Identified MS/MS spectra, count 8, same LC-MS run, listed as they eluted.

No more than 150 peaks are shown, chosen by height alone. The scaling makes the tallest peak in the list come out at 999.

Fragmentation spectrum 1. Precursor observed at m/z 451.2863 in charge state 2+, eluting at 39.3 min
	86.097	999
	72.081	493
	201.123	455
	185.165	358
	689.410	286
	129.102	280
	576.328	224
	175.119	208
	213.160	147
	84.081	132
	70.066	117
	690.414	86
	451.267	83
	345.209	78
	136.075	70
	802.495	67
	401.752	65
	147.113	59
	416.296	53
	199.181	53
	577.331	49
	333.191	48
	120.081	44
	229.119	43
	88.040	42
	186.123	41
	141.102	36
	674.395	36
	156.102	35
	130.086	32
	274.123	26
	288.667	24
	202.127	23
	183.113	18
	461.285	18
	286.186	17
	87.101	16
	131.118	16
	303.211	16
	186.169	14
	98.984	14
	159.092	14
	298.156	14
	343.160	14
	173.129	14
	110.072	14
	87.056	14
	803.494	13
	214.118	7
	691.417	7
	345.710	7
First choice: VLLC(cam)LKR, probability 99%
Mods: carbamidomethylation on C4 | Calculated monoisotopic mass: 900.5579 Da | Bond coverage: 6 of 6 | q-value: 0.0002 | Observed mass: 900.558 Da | Order taken from the database: none
Labelled peaks:
  72.081 imm. V
  84.081 imm. K-NH3
  86.097 imm. L/I
  87.101 imm. L/I isotope
  175.119 y1
  185.165 a2
  186.169 a2 isotope
  213.160 b2
  274.123 int(LC(cam))
  286.186 y2-NH3
  288.667 y4++
  303.211 y2
  345.209 y5++
  345.710 y5++ isotope
  401.752 y6++
  416.296 y3
  576.328 y4
  577.331 y4 isotope
  689.410 y5
  690.414 y5 isotope
  691.417 y5 2nd isotope
  802.495 y6
  803.494 y6 isotope

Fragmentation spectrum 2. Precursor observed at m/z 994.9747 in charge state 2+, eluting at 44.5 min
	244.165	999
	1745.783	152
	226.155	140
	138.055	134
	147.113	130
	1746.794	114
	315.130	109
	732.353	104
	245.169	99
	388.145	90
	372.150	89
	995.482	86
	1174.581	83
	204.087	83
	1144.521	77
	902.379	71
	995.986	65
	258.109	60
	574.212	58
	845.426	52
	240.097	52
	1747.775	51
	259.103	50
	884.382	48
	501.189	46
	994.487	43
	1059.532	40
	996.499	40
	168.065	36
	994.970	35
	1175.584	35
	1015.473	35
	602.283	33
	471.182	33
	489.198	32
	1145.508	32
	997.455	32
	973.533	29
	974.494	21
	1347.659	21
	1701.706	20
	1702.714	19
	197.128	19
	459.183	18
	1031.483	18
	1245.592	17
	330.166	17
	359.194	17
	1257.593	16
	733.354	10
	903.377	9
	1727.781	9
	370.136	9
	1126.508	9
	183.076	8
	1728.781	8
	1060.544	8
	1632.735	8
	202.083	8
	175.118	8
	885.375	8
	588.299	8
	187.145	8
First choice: (ac)-ASGGGEADKSLEIGSGTADPK, probability 99%
Mods: acetylation on the N-terminus | Calculated monoisotopic mass: 1987.9334 Da | Bond coverage: 13 of 20 | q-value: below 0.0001 | Observed mass: 1987.935 Da | Order taken from the database: A1-G3, A7-K9, G14-S15, G16-A18
Labelled peaks:
  147.113 y1
  183.076 b2-H2O
  202.083 int(SGG)
  226.155 y2-H2O
  240.097 b3-H2O
  244.165 y2
  245.169 y2 isotope
  258.109 b3
  259.103 int(SGGG)
  315.130 b4
  330.166 int(SLE)
  359.194 y3
  372.150 b5
  501.189 b6
  588.299 y6
  732.353 y8
  733.354 y8 isotope
  845.426 y9
  884.382 b10-H2O
  902.379 b10
  903.377 b10 isotope
  974.494 y10
  994.970 precursor++
  997.455 b11-H2O
  1015.473 b11
  1126.508 b12-H2O
  1144.521 b12
  1174.581 y12
  1175.584 y12 isotope
  1257.593 b13
  1727.781 b19-H2O
  1728.781 b19-H2O isotope
  1745.783 b19
  1746.794 b19 isotope

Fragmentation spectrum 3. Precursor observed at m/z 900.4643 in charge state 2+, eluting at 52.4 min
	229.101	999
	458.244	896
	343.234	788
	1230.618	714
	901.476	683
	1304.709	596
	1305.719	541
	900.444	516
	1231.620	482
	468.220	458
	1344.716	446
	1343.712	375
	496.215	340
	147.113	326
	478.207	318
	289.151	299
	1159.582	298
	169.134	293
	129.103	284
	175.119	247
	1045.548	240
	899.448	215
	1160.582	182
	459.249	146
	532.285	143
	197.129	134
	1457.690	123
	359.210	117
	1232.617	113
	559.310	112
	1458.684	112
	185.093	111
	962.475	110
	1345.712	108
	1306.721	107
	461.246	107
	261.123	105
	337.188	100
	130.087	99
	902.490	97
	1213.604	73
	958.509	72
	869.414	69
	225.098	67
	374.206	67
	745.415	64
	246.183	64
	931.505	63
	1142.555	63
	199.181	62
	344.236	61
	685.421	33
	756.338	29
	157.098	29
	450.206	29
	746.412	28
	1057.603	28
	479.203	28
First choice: SPSSHPYLSVSVTDPVK, probability 98%
Mods: none | Calculated monoisotopic mass: 1798.9101 Da | Bond coverage: 10 of 16 | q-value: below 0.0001 | Observed mass: 1798.914 Da | Order taken from the database: S1-P2, S3-H5, P6-Y7, S9-V10, T13-D14
Labelled peaks:
  129.103 y1-H2O
  130.087 y1-NH3
  147.113 y1
  157.098 a2
  185.093 b2
  246.183 y2
  343.234 y3
  344.236 y3 isotope
  374.206 int(PYL)
  468.220 a5
  478.207 b5-H2O
  496.215 b5
  559.310 y5
  745.415 y7
  746.412 y7 isotope
  756.338 b7
  869.414 b8
  931.505 y9
  1142.555 b11
  1304.709 y12
  1305.719 y12 isotope
  1306.721 y12 2nd isotope
  1457.690 b14
  1458.684 b14 isotope

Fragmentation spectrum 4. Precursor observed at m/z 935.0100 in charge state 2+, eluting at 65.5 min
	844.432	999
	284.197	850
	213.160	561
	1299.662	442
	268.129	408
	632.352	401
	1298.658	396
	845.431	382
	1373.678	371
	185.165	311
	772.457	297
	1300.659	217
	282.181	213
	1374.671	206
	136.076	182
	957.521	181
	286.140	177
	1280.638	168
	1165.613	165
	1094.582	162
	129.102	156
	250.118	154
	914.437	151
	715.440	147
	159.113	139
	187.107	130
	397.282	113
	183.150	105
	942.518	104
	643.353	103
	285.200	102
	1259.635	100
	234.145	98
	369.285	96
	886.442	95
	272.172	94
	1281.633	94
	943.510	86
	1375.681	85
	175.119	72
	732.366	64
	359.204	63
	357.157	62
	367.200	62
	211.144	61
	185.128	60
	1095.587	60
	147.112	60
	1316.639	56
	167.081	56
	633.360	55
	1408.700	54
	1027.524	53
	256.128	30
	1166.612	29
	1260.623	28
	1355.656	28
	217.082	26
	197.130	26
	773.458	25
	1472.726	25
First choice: IVALVGGPC(cam)TEGPGTIISK, probability 99%
Mods: carbamidomethylation on C9 | Calculated monoisotopic mass: 1868.0077 Da | Bond coverage: 10 of 18 | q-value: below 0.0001 | Observed mass: 1868.005 Da | Order taken from the database: I1-V2, P8-E11, P13-I17
Labelled peaks:
  129.102 y1-H2O
  147.112 y1
  185.165 a2
  213.160 b2
  234.145 y2
  256.128 int(PGT)
  284.197 b3
  285.200 b3 isotope
  369.285 a4
  397.282 b4
  715.440 y7
  772.457 y8
  773.458 y8 isotope
  1259.635 y12
  1298.658 y13-H2O
  1299.662 y13-H2O isotope
  1300.659 y13-H2O 2nd isotope
  1316.639 y13
  1355.656 y14-H2O
  1373.678 y14
  1374.671 y14 isotope
  1375.681 y14 2nd isotope
  1472.726 y15

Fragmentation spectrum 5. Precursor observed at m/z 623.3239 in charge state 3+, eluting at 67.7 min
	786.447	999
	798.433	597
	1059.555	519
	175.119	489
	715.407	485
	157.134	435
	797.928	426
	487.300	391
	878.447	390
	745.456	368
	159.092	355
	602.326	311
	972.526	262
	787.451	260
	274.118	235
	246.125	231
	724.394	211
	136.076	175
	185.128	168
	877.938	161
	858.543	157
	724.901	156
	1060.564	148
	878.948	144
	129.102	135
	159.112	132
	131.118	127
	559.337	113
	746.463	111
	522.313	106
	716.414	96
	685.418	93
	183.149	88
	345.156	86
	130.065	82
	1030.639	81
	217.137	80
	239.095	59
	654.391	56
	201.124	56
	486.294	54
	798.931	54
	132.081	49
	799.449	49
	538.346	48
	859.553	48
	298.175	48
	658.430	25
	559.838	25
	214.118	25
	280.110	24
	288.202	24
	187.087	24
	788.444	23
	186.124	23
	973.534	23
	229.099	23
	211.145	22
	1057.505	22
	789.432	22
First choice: LC(cam)FSQDRYIFHILR, probability 99%
Mods: carbamidomethylation on C2 | Calculated monoisotopic mass: 1866.9563 Da | Bond coverage: 8 of 13 | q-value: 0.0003 | Observed mass: 1866.950 Da | Order taken from the database: S4-D6, R7-I9, H11-I12
Labelled peaks:
  136.076 imm. Y
  175.119 y1
  246.125 a2
  274.118 b2
  288.202 y2
  538.346 y4
  559.337 y8++
  559.838 y8++ isotope
  685.418 y5
  724.394 y11++
  724.901 y11++ isotope
  797.928 y12++
  798.433 y12++ isotope
  798.931 y12++ 2nd isotope
  877.938 y13++

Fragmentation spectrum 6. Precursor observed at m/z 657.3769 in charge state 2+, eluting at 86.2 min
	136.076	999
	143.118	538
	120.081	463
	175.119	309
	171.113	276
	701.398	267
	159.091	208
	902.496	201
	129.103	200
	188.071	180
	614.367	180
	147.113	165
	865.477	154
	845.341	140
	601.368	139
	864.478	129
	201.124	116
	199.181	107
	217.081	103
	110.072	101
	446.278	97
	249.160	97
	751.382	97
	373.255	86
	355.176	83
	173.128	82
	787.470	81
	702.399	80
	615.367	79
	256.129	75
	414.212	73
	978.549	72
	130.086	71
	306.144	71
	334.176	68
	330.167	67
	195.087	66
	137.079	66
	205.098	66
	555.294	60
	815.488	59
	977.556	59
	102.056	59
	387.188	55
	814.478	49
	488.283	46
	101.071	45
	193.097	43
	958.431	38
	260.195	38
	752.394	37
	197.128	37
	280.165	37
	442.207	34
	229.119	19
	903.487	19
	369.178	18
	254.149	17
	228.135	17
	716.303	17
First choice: GLTDLISPAWLK, probability 99%
Mods: none | Calculated monoisotopic mass: 1312.7391 Da | Bond coverage: 8 of 11 | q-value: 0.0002 | Observed mass: 1312.739 Da | Order taken from the database: G1-L2, T3-D4, P8-A9
Labelled peaks:
  129.103 y1-H2O
  130.086 y1-NH3
  143.118 a2
  147.113 y1
  159.091 imm. W
  171.113 b2
  254.149 b3-H2O
  256.129 int(SPA)
  260.195 y2
  330.167 int(LTD)
  355.176 int(PAW)
  369.178 b4-H2O
  387.188 b4
  442.207 int(SPAW)
  446.278 y3
  614.367 y5
  615.367 y5 isotope
  701.398 y6
  702.399 y6 isotope
  814.478 y7

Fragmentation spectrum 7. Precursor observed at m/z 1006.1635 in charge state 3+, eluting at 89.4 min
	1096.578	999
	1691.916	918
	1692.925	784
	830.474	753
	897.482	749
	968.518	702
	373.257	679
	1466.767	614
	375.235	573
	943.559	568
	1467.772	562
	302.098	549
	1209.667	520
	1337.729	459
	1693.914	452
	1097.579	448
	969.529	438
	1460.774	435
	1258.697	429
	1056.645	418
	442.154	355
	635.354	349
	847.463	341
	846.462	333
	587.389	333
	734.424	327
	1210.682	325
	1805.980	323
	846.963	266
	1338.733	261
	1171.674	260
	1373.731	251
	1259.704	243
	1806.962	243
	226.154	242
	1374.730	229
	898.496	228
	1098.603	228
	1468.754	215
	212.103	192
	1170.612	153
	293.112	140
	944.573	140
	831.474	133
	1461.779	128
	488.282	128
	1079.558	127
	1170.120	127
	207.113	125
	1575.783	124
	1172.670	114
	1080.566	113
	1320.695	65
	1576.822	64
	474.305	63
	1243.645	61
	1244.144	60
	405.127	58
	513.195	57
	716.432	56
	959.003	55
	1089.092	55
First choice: ASADDAFYELQNPKEQIQAYVFDVVR, probability 99%
Mods: none | Calculated monoisotopic mass: 3015.4614 Da | Bond coverage: 14 of 25 | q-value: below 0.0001 | Observed mass: 3015.469 Da | Order taken from the database: A1-A6, Y8-Q11, P13-K14, V24-R26
Labelled peaks:
  212.103 b3-H2O
  226.154 int(PK)
  293.112 int(YE)
  302.098 int(ADD)
  373.257 y3
  442.154 b5-H2O
  488.282 y4
  513.195 b6-H2O
  635.354 y5
  734.424 y6
  846.462 y14++
  846.963 y14++ isotope
  847.463 y14++ 2nd isotope
  897.482 y7
  959.003 y16-NH3++
  968.518 y8
  969.529 y8 isotope
  1079.558 y9-NH3
  1080.566 y9-NH3 isotope
  1096.578 y9
  1097.579 y9 isotope
  1170.120 y19++
  1170.612 y19++ isotope
  1209.667 y10
  1243.645 y20++
  1244.144 y20++ isotope
  1320.695 y11-NH3
  1337.729 y11
  1338.733 y11 isotope
  1466.767 y12
  1467.772 y12 isotope
  1691.916 y14
  1692.925 y14 isotope
  1693.914 y14 2nd isotope
  1805.980 y15

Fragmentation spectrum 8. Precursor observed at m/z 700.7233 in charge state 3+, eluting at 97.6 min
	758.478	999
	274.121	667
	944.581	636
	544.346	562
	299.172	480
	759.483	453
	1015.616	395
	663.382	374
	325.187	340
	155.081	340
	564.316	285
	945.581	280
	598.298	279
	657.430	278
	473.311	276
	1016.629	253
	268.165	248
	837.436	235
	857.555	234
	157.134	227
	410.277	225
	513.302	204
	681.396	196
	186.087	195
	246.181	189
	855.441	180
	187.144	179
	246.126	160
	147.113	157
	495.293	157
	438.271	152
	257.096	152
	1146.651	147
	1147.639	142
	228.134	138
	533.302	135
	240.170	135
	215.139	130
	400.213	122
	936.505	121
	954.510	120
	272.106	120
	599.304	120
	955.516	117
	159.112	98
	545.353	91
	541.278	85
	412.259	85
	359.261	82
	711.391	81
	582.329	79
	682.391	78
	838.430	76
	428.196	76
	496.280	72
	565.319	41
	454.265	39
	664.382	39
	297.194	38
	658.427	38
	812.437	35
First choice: LC(cam)PGIGLGSVMASVTLANLVK, probability 99%
Mods: carbamidomethylation on C2 | Calculated monoisotopic mass: 2099.1483 Da | Bond coverage: 17 of 20 | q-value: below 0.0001 | Observed mass: 2099.148 Da | Order taken from the database: L1-C2, P3-G4, G8-S9
Labelled peaks:
  147.113 y1
  155.081 int(PG)
  186.087 int(AN)
  187.144 int(TL-CO)
  215.139 int(TL)
  228.134 int(NL)
  246.126 a2
  246.181 y2
  268.165 int(PGI)
  274.121 b2
  299.172 int(LAN)
  325.187 int(PGIG)
  359.261 y3
  412.259 int(LANL)
  428.196 b4
  438.271 int(PGIGL)
  473.311 y4
  495.293 int(PGIGLG)
  541.278 b5
  544.346 y5
  545.353 y5 isotope
  598.298 b6
  599.304 b6 isotope
  657.430 y6
  711.391 b7
  758.478 y7
  759.483 y7 isotope
  837.436 b9-H2O
  855.441 b9
  857.555 y8
  936.505 b10-H2O
  944.581 y9
  945.581 y9 isotope
  954.510 b10
  955.516 b10 isotope
  1015.616 y10
  1146.651 y11

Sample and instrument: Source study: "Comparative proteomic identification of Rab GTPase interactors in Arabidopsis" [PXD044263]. Material from Arabidopsis thaliana was analysed. Sample details: strain: Col-0; material: roots; treatment: naphthyl acetic acid; dose: 5 µM; time: 3 days after treatment (17 days growth); medium: 0.3x Murashige and Skoog, 1% sucrose, liquid; extract: anti-GFP co-immunoprecipitation of crosslinked microsomes. Protease for the digest: trypsin. Recorded on Q Exactive.